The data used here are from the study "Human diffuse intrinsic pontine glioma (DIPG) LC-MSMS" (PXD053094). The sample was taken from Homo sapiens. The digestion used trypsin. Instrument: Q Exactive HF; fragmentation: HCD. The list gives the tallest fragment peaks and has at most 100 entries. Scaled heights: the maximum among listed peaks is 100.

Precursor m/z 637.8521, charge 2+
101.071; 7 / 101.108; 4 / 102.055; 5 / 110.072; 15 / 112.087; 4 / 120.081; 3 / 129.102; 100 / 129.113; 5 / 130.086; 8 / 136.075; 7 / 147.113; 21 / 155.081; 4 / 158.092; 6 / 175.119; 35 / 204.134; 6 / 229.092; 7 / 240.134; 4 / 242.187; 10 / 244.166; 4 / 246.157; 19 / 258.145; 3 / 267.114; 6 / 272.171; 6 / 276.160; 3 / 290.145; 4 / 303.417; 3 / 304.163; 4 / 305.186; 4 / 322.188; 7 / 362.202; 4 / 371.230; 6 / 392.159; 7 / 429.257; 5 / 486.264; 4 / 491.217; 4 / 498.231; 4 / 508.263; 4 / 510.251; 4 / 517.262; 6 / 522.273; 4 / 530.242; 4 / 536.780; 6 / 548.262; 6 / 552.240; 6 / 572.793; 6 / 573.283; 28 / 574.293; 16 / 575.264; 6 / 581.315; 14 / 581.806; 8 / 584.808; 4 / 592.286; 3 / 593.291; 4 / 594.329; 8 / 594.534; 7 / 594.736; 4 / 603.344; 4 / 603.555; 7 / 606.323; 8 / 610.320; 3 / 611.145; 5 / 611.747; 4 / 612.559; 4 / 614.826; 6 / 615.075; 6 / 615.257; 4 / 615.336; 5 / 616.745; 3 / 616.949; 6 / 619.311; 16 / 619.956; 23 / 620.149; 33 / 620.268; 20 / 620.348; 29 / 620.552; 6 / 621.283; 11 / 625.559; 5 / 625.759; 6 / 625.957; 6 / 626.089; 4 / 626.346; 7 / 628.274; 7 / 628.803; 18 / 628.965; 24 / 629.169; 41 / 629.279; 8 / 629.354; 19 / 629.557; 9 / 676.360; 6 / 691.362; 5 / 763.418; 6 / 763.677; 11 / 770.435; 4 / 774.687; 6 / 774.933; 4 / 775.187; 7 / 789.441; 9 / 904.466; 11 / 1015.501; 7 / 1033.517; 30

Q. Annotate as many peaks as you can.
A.
y1 147.113
y2 204.134
y3 305.186
y5 548.262
y6 676.360
y7 789.441
y8 904.466
y9 1033.517
y9++ 517.262
y10++ 581.315
b2 242.187
b3 371.230
b4 486.264
y1-H2O 129.102
y1-NH3 130.086
y9-H2O 1015.501
y9-H2O++ 508.263
y10-NH3++ 572.793
imm(K) 101.108
imm(E) 102.055

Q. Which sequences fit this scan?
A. LKEDLKENTGK
Conf.: 99%
Also possible: none

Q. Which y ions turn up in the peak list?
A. y1, y2, y3, y5, y6, y7, y8, y9 and y10.

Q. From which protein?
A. Mitochondrial ribonuclease P catalytic subunit (PRORP, O15091), residues 127 to 137.